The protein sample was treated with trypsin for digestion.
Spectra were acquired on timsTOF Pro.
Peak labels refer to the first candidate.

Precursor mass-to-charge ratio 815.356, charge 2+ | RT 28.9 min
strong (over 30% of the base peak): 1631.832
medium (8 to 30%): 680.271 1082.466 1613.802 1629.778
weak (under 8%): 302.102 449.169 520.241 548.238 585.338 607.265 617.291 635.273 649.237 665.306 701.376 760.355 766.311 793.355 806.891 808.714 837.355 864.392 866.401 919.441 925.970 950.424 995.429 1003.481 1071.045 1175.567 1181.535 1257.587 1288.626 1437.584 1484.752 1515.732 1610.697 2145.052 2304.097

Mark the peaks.
520.241 y5+; 680.271 y6+; 793.355 y7+; 864.392 y8+; 995.429 y9+; 1082.466 y10+; 1181.535 y11+; 302.102 b3+; 449.169 b4+; 548.238 b5+; 635.273 b6+; 766.311 b7+; 837.355 b8+

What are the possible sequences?
DGEFVSMAIC[Carbamidomethyl]SDGNK
Chance of being right: 0.99
Alternatives: nothing close

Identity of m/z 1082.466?
It is y10+ at m/z 1082.466: the last 10 residues (SMAICSDGNK), charge 1+.

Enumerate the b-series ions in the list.
b3, b4, b5, b6, b7 and b8.

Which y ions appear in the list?
y5, y6, y7, y8, y9, y10 and y11.

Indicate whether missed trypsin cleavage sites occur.
Missed cleavages: none.